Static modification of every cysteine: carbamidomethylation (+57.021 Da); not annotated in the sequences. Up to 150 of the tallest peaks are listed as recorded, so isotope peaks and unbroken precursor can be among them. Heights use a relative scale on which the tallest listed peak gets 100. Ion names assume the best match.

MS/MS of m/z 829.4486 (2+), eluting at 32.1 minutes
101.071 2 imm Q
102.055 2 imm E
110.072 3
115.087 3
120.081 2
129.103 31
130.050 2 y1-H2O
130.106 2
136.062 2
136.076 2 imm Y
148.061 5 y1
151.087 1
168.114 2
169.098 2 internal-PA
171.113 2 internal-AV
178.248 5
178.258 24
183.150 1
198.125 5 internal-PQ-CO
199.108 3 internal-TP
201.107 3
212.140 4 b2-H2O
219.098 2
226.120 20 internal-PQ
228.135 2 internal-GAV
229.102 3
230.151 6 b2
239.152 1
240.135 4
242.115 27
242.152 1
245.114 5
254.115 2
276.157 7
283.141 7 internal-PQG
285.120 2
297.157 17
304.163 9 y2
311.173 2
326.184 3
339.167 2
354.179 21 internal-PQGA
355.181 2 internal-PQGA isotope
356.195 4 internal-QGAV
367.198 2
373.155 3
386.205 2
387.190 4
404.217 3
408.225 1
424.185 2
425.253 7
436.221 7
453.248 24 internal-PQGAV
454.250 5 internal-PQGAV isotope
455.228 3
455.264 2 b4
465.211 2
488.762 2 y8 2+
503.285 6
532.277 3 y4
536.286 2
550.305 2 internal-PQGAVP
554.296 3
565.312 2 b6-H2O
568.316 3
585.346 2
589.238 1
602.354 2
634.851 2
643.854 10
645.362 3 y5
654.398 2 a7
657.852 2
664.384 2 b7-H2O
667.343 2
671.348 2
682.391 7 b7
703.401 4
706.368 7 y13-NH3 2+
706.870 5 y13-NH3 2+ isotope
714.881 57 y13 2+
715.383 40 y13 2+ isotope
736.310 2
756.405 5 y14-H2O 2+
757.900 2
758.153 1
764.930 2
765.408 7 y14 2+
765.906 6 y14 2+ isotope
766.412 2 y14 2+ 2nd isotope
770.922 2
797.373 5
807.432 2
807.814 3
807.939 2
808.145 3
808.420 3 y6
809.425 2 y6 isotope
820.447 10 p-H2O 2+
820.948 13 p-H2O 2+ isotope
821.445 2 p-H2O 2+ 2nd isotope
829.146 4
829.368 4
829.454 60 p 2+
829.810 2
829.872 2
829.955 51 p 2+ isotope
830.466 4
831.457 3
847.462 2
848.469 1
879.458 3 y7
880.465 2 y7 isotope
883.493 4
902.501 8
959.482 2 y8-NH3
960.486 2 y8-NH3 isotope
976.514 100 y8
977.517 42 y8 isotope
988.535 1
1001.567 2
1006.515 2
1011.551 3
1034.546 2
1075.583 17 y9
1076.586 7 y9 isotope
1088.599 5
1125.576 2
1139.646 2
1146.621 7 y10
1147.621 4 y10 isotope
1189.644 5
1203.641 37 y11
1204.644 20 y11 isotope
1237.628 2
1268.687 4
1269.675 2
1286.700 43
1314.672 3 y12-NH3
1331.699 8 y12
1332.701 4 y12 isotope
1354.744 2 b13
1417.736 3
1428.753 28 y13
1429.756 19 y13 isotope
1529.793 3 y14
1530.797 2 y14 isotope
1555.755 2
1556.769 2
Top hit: KTPQGAVPAYLLDRE
Estimated confidence: 0.99
Modified residues: none; Cleavages seen: 13 of 14; From protein: Ribosome biogenesis protein NSA2 homolog (NSA2, O95478); Organism: Homo sapiens; Residues the ladder does not order: L12-D13

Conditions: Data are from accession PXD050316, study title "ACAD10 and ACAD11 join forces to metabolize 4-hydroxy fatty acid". In terms of species, the sample is from Homo sapiens. Sample details: material: cell lysate affinity pull-down; extract: anti-HA pull-down. The digestion used Glu-C. Acquisition details: instrument Orbitrap Fusion Lumos, fragmentation HCD.